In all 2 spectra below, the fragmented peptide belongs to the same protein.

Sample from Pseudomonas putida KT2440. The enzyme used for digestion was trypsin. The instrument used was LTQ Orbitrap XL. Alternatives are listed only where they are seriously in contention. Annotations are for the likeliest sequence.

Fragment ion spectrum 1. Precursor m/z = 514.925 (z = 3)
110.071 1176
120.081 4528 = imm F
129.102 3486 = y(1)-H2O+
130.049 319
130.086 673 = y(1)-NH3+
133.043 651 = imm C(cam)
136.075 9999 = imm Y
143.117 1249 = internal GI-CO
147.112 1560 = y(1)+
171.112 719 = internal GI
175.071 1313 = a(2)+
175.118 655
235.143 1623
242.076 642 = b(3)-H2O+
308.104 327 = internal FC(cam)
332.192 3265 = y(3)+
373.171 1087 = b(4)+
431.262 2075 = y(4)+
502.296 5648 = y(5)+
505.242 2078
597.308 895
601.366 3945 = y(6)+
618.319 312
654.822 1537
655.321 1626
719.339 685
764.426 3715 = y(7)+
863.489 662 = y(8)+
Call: DSGIFC(cam)VYVAVGQK
ID confidence: very high

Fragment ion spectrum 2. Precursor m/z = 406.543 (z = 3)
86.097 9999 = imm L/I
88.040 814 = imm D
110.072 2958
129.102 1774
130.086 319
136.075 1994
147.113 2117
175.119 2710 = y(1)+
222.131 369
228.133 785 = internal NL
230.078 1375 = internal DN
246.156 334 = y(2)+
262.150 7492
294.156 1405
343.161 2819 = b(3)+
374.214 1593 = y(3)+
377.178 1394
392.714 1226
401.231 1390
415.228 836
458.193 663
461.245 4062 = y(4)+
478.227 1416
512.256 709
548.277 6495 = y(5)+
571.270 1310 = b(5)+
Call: IDNLDVSSQAR
ID confidence: very high

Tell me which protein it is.
ATP synthase subunit alpha (atpA, Q88BX2).

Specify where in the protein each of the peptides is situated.
IDNLDVSSQAR (17-27), DSGIFCVYVAVGQK (189-202).

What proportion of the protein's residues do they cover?
Residue count: 25 covered of 514 total (5%).